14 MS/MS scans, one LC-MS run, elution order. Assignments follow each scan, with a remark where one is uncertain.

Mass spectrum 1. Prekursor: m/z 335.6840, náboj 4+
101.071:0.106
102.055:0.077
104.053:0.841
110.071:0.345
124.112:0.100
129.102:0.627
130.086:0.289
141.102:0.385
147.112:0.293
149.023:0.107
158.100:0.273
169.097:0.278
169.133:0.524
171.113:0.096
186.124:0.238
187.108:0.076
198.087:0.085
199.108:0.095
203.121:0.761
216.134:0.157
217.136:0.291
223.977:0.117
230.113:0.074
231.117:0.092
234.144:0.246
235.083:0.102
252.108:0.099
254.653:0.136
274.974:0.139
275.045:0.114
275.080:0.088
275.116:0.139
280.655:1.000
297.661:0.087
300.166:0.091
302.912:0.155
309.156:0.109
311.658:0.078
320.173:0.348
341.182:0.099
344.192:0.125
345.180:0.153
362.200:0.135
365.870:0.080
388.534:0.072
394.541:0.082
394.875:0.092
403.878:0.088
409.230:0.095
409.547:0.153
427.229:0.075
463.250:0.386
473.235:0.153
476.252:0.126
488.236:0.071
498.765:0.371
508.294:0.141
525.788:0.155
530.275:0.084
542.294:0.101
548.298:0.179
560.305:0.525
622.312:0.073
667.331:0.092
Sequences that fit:
1) IMVK[Carbamidomethyl]NHPTQSK: about even, 40%
2) IMVKNH[Carbamidomethyl]PTQSK: less likely, 30%
The site of the modification is ambiguous.
Neutral mass: 1338.707 Da
Assignments for the first candidate: imm Q at 101.07 | imm M at 104.05 | imm H at 110.07 | y1-H2O at 129.10 | y1-NH3 at 130.09 | y1 at 147.11 | PT-CO internal at 171.11 | PT internal at 199.11 | MV-CO internal at 203.12 | y2-H2O at 216.13 | a2 at 217.14 | TQ internal at 230.11 | MV internal at 231.12 | y2 at 234.14 | NH internal at 252.11 | y5++ at 280.66 | K[Carbamidomethyl]N internal at 300.17 | y3-H2O at 344.19 | y3-NH3 at 345.18 | y3 at 362.20 | y9+++ at 365.87 | y10+++ at 409.55 | y4 at 463.25 | y8++ at 498.77 | MVK[Carbamidomethyl]N internal at 530.28 | y5-H2O at 542.29 | y9++ at 548.30 | y5 at 560.31

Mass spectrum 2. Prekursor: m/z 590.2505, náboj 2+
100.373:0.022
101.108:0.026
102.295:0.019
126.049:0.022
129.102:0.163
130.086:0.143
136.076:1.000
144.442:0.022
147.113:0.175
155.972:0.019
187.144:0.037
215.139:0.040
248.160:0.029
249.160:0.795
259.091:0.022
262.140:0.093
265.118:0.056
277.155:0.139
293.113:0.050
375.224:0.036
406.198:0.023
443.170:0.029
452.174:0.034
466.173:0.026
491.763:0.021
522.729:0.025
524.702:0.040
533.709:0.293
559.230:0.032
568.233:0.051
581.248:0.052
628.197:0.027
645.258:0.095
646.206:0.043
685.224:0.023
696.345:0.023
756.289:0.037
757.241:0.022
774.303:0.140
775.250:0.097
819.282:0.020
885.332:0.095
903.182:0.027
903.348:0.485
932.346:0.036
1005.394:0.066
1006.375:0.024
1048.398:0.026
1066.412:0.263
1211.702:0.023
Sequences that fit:
1) LYEEC[Carbamidomethyl]SAGTK with a sodium ion in place of a proton (+21.982 Da); the site is not settled: highly likely, 90%
Neutral mass: 1178.486 Da
Assignments: imm K at 101.11 | y1-H2O at 129.10 | y1-NH3 at 130.09 | imm Y at 136.08 | y1 at 147.11 | y2 at 248.16 | a2 at 249.16 | YE-CO internal at 265.12 | b2 at 277.16 | YE internal at 293.11 | b3 at 406.20 | y8-H2O++ at 443.17 | y8++ at 452.17 | y9-H2O++ at 524.70 | y9++ at 533.71 | precursor-H2O++ at 581.25 | y7-H2O at 756.29 | y7 at 774.30 | y8-H2O at 885.33 | y8 at 903.35 | b8 at 932.35 | y9-H2O at 1048.40 | y9 at 1066.41

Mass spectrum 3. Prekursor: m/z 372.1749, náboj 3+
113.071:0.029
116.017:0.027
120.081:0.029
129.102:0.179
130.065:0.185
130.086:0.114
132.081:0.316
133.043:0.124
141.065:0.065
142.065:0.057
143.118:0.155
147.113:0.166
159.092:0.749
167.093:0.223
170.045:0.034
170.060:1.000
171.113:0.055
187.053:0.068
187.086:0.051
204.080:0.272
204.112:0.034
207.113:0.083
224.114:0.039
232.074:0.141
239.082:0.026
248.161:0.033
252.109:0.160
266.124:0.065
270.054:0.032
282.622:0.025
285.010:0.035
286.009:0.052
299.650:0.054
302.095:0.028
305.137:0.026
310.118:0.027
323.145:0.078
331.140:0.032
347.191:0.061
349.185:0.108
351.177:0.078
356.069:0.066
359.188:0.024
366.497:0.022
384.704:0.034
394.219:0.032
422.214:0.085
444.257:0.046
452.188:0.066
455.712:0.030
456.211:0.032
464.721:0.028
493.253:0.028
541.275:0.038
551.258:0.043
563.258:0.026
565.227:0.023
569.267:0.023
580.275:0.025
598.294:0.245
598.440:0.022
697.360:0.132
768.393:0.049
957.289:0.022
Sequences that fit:
1) WC[Carbamidomethyl]AVGH[Carbamidomethyl]AEK: more likely than not, 75%
Neutral mass: 1113.503 Da
Assignments: y1-H2O at 129.10 | y1-NH3 at 130.09 | imm C(cam) at 133.04 | y1 at 147.11 | imm W at 159.09 | y5++ at 299.65 | GH[Carbamidomethyl]A internal at 323.15 | C[Carbamidomethyl]AV internal at 331.14 | y3 at 347.19 | y6++ at 349.19 | VGH[Carbamidomethyl] internal at 351.18 | precursor-NH3+++ at 366.50 | y7++ at 384.70 | AVGH[Carbamidomethyl] internal at 422.21 | GH[Carbamidomethyl]AE internal at 452.19 | y8-H2O++ at 455.71 | y8-NH3++ at 456.21 | y8++ at 464.72 | y4 at 541.28 | y5-H2O at 580.28 | y5 at 598.29 | y6 at 697.36 | y7 at 768.39

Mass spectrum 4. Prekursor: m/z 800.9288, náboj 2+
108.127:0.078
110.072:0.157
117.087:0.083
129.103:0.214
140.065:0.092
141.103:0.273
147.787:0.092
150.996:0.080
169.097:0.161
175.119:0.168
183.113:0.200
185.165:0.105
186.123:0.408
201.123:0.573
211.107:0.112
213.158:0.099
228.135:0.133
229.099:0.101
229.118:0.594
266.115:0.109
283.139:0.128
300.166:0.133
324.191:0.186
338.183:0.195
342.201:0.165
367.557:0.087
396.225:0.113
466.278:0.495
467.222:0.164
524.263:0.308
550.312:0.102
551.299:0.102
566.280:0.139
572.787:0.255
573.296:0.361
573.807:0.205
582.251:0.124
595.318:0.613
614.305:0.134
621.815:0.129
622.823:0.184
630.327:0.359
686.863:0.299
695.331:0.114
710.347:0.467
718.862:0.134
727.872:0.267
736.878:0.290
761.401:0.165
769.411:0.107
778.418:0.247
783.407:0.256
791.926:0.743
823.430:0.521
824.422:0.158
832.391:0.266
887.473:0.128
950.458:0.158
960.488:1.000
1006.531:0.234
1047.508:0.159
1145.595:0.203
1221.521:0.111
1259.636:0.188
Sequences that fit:
1) EVLNK[Carbamidomethyl]HIDEYRK: more likely than not, 75%
Neutral mass: 1599.843 Da
Assignments: imm H at 110.07 | y1-H2O at 129.10 | VL-CO internal at 185.17 | a2 at 201.12 | b2-H2O at 211.11 | VL internal at 213.16 | LN internal at 228.14 | b2 at 229.12 | NK[Carbamidomethyl] internal at 300.17 | b3-H2O at 324.19 | b3 at 342.20 | y3 at 466.28 | LNK[Carbamidomethyl]H internal at 550.31 | y4 at 595.32 | y9-NH3++ at 621.82 | y9++ at 630.33 | y10++ at 686.86 | y5 at 710.35 | b11-H2O++ at 718.86 | b11++ at 727.87 | b6-NH3 at 761.40 | b6 at 778.42 | precursor-H2O++ at 791.93 | y6 at 823.43 | y7 at 960.49 | b8 at 1006.53 | y8 at 1145.60 | y9 at 1259.64

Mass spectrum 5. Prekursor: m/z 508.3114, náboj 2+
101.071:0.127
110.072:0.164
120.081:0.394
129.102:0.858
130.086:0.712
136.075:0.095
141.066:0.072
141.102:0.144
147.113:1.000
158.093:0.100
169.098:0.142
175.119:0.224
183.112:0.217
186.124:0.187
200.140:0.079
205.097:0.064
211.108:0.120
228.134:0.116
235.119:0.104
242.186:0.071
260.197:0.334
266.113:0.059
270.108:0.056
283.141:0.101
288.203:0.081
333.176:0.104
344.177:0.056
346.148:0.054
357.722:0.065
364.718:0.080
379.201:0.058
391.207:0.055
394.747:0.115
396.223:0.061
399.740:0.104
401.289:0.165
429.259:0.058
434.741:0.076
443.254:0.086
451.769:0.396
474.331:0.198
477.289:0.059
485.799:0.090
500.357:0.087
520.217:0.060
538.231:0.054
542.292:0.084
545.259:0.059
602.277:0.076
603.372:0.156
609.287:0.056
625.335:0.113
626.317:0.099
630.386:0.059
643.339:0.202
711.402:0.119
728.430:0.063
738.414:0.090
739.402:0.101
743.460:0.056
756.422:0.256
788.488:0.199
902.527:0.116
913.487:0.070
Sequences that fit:
1) LNK[Carbamidomethyl]ETLLK: more likely than not, 75%
Neutral mass: 1014.608 Da
Assignments: y1-H2O at 129.10 | y1-NH3 at 130.09 | y1 at 147.11 | a2 at 200.14 | b2-NH3 at 211.11 | b2 at 228.13 | y2-H2O at 242.19 | y2 at 260.20 | y6++ at 394.75 | b3-NH3 at 396.22 | y7-NH3++ at 443.25 | y7++ at 451.77 | y4 at 474.33 | b4 at 542.29 | y5 at 603.37 | b5-H2O at 625.34 | b5-NH3 at 626.32 | b5 at 643.34 | a6 at 728.43 | b6-H2O at 738.41 | b6-NH3 at 739.40 | b6 at 756.42 | y6 at 788.49 | y7 at 902.53

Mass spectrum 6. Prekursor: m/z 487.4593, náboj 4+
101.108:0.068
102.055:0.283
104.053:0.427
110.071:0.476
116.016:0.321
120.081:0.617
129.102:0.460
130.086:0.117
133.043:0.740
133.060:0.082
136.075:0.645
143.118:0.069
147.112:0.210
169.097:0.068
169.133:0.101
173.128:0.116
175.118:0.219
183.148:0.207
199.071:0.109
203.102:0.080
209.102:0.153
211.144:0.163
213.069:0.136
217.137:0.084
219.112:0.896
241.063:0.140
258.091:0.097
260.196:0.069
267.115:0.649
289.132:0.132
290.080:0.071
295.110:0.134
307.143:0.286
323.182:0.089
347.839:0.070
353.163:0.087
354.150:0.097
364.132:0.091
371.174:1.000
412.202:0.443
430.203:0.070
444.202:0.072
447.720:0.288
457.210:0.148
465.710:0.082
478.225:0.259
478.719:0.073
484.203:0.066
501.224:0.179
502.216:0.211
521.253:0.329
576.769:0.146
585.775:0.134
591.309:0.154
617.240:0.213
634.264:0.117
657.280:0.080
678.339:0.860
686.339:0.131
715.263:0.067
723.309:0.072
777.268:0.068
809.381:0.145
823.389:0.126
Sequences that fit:
1) C[Carbamidomethyl]PLMDC[Carbamidomethyl]EFAHK[Carbamidomethyl]GHC[Carbamidomethyl]K: more likely than not, 70%
Neutral mass: 1945.808 Da
Assignments: imm K at 101.11 | imm E at 102.06 | imm M at 104.05 | imm H at 110.07 | imm F at 120.08 | y1-H2O at 129.10 | y1-NH3 at 130.09 | a1 at 133.04 | y1 at 147.11 | PL-CO internal at 183.15 | AH internal at 209.10 | PL internal at 211.14 | FA internal at 219.11 | b2 at 258.09 | y2-H2O at 289.13 | C[Carbamidomethyl]E internal at 290.08 | y2 at 307.14 | HK[Carbamidomethyl] internal at 323.18 | y8+++ at 347.84 | b3-H2O at 353.16 | b3 at 371.17 | y6++ at 412.20 | y3 at 444.20 | y7++ at 447.72 | PLMD internal at 457.21 | b4-H2O at 484.20 | y4 at 501.22 | b4 at 502.22 | y8++ at 521.25 | y9-H2O++ at 576.77 | y9++ at 585.78 | b5 at 617.24 | y10-NH3++ at 657.28 | y5 at 686.34 | y11++ at 723.31 | b6 at 777.27 | y6 at 823.39

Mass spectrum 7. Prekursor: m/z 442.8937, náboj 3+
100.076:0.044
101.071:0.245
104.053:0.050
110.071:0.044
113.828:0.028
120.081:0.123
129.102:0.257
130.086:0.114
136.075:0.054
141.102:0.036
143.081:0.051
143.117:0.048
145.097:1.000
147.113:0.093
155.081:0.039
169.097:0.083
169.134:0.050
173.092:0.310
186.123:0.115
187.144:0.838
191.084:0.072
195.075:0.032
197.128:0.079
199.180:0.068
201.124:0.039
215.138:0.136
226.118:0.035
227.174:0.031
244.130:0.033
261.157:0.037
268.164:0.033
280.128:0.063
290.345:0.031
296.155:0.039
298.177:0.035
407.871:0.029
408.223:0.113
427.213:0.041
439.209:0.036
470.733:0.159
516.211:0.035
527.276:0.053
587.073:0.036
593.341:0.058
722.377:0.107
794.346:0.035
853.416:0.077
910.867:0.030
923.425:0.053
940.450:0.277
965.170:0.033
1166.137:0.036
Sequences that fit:
1) TATLSMEK[Carbamidomethyl]FNK: more likely than not, 75%
Neutral mass: 1325.659 Da
Assignments: imm M at 104.05 | imm F at 120.08 | y1-H2O at 129.10 | y1-NH3 at 130.09 | a2 at 145.10 | y1 at 147.11 | b2-H2O at 155.08 | b2 at 173.09 | TL-CO internal at 187.14 | TL-H2O internal at 197.13 | LS internal at 201.12 | TL internal at 215.14 | y2-NH3 at 244.13 | y2 at 261.16 | y3 at 408.22 | y6++ at 427.21 | y7++ at 470.73 | y8++ at 527.28 | y4 at 593.34 | y5 at 722.38 | y6 at 853.42 | y7-NH3 at 923.43 | y7 at 940.45

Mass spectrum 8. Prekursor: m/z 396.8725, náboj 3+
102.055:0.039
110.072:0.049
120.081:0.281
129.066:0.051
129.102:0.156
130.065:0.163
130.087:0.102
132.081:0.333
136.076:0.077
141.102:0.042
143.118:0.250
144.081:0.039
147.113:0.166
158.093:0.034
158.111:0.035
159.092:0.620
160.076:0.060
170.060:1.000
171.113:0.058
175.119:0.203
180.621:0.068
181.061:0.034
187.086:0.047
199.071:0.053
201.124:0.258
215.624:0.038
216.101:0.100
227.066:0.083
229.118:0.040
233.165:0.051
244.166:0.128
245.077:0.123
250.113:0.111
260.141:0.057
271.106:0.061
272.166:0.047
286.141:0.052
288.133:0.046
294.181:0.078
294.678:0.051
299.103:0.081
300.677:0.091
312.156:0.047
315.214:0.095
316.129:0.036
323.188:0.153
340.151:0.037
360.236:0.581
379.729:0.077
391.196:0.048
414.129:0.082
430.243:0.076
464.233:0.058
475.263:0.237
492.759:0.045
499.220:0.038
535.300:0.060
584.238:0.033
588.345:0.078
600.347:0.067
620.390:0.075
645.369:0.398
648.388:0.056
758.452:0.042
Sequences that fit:
1) WEDIGLDK[Carbamidomethyl]R: highly likely, 90%
Error: +1.8 ppm; Backbone bonds with an ion: 7 of 8; Neutral mass: 1187.596 Da
Assignments: imm E at 102.06 | y1-NH3 at 158.09 | imm W at 159.09 | y1 at 175.12 | y2++ at 180.62 | DIG internal at 286.14 | a2 at 288.13 | y4++ at 294.68 | b2 at 316.13 | y5++ at 323.19 | y2 at 360.24 | y6++ at 379.73 | precursor-NH3+++ at 391.20 | y3 at 475.26 | y8-H2O++ at 492.76 | y4 at 588.35 | y5 at 645.37 | y6 at 758.45

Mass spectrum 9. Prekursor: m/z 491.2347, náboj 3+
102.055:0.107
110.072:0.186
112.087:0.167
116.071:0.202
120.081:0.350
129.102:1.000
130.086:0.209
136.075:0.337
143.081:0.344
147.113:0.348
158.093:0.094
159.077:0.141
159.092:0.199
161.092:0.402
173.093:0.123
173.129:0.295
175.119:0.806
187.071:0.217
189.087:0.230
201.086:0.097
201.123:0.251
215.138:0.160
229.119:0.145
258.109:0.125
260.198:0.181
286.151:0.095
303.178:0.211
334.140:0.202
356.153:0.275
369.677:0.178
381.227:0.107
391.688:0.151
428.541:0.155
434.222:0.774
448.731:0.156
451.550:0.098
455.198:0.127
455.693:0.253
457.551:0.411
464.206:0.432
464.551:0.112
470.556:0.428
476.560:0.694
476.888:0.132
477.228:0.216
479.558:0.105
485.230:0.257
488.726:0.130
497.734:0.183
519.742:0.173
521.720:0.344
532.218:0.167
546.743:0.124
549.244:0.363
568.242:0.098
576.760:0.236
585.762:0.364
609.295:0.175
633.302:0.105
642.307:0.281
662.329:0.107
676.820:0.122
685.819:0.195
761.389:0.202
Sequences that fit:
1) TSIKDQVIDMQR with a calcium ion in place of two protons (+37.947 Da); the site is not settled: highly likely, 90%
Neutral mass: 1470.682 Da
Assignments: imm R-NH3 at 112.09 | y1-NH3 at 158.09 | a2 at 161.09 | y1 at 175.12 | b2 at 189.09 | y2-NH3 at 286.15 | y2 at 303.18 | b6++ at 356.15 | y10+++ at 428.54 | y3 at 434.22 | y11+++ at 457.55 | precursor-H2O+++ at 485.23 | b9++ at 519.74 | y8++ at 521.72 | y4-NH3 at 532.22 | y4 at 549.24 | y9++ at 585.76 | y10-H2O++ at 633.30 | y10++ at 642.31 | y5 at 662.33 | y11-H2O++ at 676.82 | y11++ at 685.82 | y6 at 761.39

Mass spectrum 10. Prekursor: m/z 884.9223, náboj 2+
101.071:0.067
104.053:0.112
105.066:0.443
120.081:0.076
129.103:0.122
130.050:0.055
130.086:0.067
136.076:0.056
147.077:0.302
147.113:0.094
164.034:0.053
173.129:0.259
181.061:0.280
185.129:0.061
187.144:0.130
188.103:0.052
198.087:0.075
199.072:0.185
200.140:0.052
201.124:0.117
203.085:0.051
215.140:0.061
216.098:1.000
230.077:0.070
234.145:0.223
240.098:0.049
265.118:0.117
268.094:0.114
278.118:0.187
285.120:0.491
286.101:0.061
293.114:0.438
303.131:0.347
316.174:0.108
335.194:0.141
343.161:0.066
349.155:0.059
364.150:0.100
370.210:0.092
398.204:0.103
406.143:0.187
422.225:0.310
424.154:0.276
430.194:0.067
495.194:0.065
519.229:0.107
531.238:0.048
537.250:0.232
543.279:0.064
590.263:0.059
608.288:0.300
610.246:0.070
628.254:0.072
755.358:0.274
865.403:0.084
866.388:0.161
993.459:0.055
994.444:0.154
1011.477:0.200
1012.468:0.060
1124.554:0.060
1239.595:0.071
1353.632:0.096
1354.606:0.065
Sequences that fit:
1) SQSLDNLQQFADSTSK: almost certain, 99%
Error: +1.4 ppm; Backbone bonds with an ion: 13 of 15; Neutral mass: 1767.830 Da; Specificity: one end was not made by the enzyme
Assignments: imm Q at 101.07 | imm F at 120.08 | y1-H2O at 129.10 | y1-NH3 at 130.09 | y1 at 147.11 | SL-CO internal at 173.13 | a2 at 188.10 | b2-H2O at 198.09 | b2-NH3 at 199.07 | SL internal at 201.12 | b2 at 216.10 | DN internal at 230.08 | y2 at 234.15 | b3-H2O at 285.12 | b3-NH3 at 286.10 | b3 at 303.13 | y3 at 335.19 | LDN internal at 343.16 | LQQ internal at 370.21 | b4-H2O at 398.20 | y4 at 422.23 | SLDN internal at 430.19 | b5 at 531.24 | y5 at 537.25 | y6 at 608.29 | b6-NH3 at 628.25 | y7 at 755.36 | y8-H2O at 865.40 | y8-NH3 at 866.39 | y9-H2O at 993.46 | y9-NH3 at 994.44 | y9 at 1011.48 | y10 at 1124.55 | y12 at 1353.63

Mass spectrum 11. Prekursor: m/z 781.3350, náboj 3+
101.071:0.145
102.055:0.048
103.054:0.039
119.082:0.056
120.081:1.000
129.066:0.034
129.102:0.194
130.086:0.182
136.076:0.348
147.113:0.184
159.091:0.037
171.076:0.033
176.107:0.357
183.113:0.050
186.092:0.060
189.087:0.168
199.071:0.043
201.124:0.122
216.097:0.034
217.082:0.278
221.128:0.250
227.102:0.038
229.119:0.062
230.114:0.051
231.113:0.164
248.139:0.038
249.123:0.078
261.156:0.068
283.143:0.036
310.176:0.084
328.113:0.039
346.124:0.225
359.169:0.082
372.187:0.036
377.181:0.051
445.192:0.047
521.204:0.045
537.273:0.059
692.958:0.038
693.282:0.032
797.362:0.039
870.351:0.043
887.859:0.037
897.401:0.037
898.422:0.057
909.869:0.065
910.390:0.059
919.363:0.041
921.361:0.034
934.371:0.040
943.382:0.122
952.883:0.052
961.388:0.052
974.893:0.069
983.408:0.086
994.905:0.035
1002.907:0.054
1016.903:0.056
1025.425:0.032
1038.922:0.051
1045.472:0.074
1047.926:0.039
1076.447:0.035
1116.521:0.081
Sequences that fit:
1) FTQFYENTATENSVTNFYK plus a calcium ion in place of two protons (+37.947 Da), site not determined: about even, 40%
Neutral mass: 2340.983 Da
Assignments: imm Q at 101.07 | imm E at 102.06 | imm F at 120.08 | y1-H2O at 129.10 | y1-NH3 at 130.09 | imm Y at 136.08 | y1 at 147.11 | VT-H2O internal at 183.11 | VT internal at 201.12 | NT internal at 216.10 | a2 at 221.13 | TQ internal at 230.11 | b2-H2O at 231.11 | b2 at 249.12 | y2 at 310.18 | b3-H2O at 359.17 | b3 at 377.18 | y15++ at 909.87 | y16-NH3++ at 974.89 | y16++ at 983.41 | y17-NH3++ at 1038.92

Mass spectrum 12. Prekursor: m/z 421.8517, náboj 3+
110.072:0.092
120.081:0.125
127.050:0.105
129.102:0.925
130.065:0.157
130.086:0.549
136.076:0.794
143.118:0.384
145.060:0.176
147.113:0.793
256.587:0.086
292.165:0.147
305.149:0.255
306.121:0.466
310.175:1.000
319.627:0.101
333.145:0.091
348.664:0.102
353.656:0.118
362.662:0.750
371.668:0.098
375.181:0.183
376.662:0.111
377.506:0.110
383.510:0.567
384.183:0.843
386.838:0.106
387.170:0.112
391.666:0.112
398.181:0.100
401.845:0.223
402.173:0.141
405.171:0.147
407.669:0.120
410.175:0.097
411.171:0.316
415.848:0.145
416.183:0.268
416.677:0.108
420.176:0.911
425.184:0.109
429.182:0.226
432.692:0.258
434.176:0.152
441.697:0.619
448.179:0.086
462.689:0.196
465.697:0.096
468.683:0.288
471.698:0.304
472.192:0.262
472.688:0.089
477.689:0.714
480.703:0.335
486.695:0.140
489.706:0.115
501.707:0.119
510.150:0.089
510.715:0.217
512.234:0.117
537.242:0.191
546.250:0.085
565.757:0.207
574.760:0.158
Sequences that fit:
1) DGLESVISDYK + a calcium ion in place of two protons (+37.947 Da) (site open): highly likely, 90%
Neutral mass: 1262.533 Da
Assignments: y1-H2O at 129.10 | y1-NH3 at 130.09 | imm Y at 136.08 | a2 at 145.06 | y1 at 147.11 | y2-H2O at 292.17 | y2 at 310.18 | y10+++ at 383.51 | precursor-H2O+++ at 415.85 | y8-H2O++ at 480.70 | y8++ at 489.71 | y4 at 512.23 | y9-H2O++ at 537.24 | y9++ at 546.25 | y10-H2O++ at 565.76 | y10++ at 574.76

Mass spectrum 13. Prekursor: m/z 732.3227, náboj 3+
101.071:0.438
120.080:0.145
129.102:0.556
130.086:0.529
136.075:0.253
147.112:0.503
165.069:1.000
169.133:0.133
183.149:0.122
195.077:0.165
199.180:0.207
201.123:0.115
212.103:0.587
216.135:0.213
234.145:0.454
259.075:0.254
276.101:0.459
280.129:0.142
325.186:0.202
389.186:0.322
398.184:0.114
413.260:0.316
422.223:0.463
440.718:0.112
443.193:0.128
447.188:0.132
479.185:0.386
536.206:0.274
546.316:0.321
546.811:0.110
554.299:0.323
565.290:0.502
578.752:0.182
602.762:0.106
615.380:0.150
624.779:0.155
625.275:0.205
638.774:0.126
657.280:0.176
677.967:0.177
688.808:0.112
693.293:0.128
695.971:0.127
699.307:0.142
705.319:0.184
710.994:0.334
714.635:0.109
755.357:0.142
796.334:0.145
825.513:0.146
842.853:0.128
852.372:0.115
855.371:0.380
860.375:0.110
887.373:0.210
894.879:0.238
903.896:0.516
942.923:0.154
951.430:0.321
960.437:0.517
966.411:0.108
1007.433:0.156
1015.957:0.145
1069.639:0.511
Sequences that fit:
1) M[Oxidation]QLSQSLDNLQQFADSTSK with a calcium ion in place of two protons (+37.947 Da) (unlocalised): about even, 40%
Neutral mass: 2193.946 Da
Assignments: imm Q at 101.07 | imm F at 120.08 | y1-H2O at 129.10 | y1-NH3 at 130.09 | y1 at 147.11 | b2-CH4SO at 212.10 | y2-H2O at 216.14 | y2 at 234.15 | b2-NH3 at 259.08 | b2 at 276.10 | b3-CH4SO at 325.19 | b3 at 389.19 | y4 at 422.22 | precursor-CH4SO+++ at 710.99 | y7 at 755.36 | y15++ at 860.38 | y16-H2O++ at 894.88 | y16++ at 903.90 | y17-H2O++ at 951.43 | y17++ at 960.44 | y18-NH3++ at 1015.96

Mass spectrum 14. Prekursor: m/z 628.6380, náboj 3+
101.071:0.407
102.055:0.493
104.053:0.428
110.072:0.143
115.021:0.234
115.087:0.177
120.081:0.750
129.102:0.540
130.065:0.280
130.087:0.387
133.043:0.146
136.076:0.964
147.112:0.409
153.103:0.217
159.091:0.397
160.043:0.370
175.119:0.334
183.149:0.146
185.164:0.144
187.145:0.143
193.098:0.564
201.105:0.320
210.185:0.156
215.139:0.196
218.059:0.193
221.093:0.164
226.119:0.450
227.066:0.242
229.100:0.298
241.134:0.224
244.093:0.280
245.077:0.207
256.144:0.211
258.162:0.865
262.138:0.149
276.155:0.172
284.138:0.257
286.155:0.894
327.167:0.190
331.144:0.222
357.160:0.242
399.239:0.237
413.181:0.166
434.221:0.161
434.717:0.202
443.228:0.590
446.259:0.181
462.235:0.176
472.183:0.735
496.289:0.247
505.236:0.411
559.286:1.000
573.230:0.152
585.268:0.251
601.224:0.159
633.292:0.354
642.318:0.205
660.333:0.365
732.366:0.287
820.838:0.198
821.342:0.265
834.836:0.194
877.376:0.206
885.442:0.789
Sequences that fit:
1) WVLPMQDEPQTPWEK: almost certain, 99%
Error: -0.1 ppm; Backbone bonds with an ion: 9 of 14; Neutral mass: 1882.892 Da; Specificity: one end was not made by the enzyme
Assignments: imm Q at 101.07 | imm E at 102.06 | imm M at 104.05 | y1-H2O at 129.10 | y1-NH3 at 130.09 | y1 at 147.11 | imm W at 159.09 | a2 at 258.16 | y2 at 276.16 | b2 at 286.16 | PQT internal at 327.17 | PMQ internal at 357.16 | b3 at 399.24 | PWE internal at 413.18 | y7-H2O++ at 434.22 | y7-NH3++ at 434.72 | y7++ at 443.23 | y3 at 462.24 | PMQD internal at 472.18 | b4 at 496.29 | y4 at 559.29 | PMQDE internal at 601.22 | y5-H2O at 642.32 | y5 at 660.33 | y7 at 885.44

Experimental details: The material is from Salmo salar. Conditions of this sample: material: blood serum. Cleavage enzyme: trypsin. Fragmentation: HCD; instrument: Q Exactive.